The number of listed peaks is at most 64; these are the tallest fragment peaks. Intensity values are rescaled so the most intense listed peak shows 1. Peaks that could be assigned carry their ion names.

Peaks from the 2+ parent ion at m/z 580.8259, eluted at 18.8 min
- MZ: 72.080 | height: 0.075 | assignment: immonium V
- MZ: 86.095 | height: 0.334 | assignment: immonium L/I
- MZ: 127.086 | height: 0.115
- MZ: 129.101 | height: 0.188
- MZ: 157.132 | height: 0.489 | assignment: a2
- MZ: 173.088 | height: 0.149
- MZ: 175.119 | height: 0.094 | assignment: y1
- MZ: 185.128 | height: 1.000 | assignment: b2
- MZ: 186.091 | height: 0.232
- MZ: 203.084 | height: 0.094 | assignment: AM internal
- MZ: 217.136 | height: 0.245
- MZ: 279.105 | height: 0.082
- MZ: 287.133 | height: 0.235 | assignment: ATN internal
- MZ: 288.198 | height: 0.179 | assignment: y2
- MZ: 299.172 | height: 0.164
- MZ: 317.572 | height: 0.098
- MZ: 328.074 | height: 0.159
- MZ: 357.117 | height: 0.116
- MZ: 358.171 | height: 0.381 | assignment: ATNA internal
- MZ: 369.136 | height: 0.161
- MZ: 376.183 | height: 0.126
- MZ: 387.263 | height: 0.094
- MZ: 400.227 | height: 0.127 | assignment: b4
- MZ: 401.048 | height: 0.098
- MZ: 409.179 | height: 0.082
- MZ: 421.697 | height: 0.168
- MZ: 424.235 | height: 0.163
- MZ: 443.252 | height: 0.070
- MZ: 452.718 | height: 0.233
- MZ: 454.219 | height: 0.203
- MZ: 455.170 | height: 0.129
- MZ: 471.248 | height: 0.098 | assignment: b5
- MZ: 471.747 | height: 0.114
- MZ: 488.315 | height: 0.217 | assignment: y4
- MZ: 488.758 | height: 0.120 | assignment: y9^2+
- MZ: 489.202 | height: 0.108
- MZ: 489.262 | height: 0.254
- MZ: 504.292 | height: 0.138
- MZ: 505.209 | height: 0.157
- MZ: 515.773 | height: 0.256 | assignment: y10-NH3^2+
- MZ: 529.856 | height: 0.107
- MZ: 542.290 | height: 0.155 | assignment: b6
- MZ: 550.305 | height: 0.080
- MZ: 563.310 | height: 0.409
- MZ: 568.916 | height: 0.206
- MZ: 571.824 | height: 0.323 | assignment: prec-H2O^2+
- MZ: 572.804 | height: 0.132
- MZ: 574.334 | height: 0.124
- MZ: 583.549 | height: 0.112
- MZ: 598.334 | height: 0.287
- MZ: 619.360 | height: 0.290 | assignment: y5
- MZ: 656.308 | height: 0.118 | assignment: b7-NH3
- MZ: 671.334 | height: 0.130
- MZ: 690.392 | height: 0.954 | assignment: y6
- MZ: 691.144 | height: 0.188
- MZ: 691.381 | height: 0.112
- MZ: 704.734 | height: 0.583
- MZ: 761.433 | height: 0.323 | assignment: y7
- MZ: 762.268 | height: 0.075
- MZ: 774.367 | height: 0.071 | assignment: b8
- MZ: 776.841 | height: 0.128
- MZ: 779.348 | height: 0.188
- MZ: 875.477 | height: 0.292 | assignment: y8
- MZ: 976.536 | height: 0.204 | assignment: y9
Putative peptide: LATNAAMTVLR
Certainty: confident, 99%
PTMs: none
Elemental formula: C49H89N15O15S
Precursor error: -0.9 ppm
Explained intensity: 49%
Backbone bonds with an ion: 9 of 10
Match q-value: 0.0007
From protein: T-complex protein 1 subunit theta (CCT8, A0A9L0T8Z9)
Protein's organism: Equus caballus

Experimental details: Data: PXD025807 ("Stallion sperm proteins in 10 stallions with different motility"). organism=Equus caballus. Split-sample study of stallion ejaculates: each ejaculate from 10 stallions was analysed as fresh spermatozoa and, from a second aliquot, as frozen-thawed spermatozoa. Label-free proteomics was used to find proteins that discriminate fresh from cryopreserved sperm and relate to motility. Experimental condition: material: spermatozoa; method: reversed-phase UHPLC, positive ESI, Q-TOF, auto MS/MS, label-free. Protease for the digest: trypsin. The fragments were produced by CID.